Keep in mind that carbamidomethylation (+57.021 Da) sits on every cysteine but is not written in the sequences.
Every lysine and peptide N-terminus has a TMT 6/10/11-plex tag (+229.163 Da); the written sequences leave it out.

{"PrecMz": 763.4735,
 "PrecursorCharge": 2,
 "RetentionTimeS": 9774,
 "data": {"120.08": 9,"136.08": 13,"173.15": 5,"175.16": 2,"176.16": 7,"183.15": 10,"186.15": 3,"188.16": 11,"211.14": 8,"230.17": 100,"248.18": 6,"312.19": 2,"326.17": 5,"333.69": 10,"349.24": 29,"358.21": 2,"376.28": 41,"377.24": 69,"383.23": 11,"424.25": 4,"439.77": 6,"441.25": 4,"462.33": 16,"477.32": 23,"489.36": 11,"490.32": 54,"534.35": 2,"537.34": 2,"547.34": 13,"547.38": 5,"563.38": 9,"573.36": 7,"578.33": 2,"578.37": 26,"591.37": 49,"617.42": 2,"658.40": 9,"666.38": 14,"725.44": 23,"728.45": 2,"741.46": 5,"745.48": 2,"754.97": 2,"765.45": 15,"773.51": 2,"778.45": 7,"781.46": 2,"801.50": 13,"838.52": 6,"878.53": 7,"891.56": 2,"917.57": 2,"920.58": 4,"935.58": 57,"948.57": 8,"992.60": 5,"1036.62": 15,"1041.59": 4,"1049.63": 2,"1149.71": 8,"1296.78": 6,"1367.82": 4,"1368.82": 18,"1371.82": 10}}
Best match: FLTPLFTTK
Confidence in the match: 0.99
Competing matches: nothing close
Mods: only the fixed ones
Formula: C69[13C]8H122N12[15N]2O17
Monoisotopic mass: 1524.9321 Da
Precursor error: +0.2 ppm
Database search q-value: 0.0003
Source protein: Ammonium transporter Rh type A (RHAG, Q02094)
Position in protein: 313-321
Organism: Homo sapiens
Precursor neutral mass: 1524.932 Da
Fragment matches: Imm-F 120.08, int(PL-28) 183.15, int(PL) 211.14, whole tag 230.17, int(LTP) 312.19, a1 349.24, int(PLF) 358.21, y1 376.28, b1 377.24, a2 462.33, y2 477.32, b2 490.32, a3 563.38, b3-18 573.36, y3 578.37, b3 591.37, y4 725.44, precursor-17^2 754.97, a5 773.51, b5 801.50, y5 838.52, y6-18 917.57, a6 920.58, y6 935.58, b6 948.57, y7 1036.62, b7 1049.63, y8 1149.71

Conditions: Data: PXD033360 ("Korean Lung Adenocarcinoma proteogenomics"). Sample from Homo sapiens. Experimental condition: material: lung tissue; clinical group: never-smoker lung adenocarcinoma without EGFR or ALK alteration; extract: tryptic peptides, high-pH reversed-phase fraction, global proteome; fraction: 12. Digestion enzyme: trypsin. Instrument used: Q Exactive. Fragmentation used: HCD.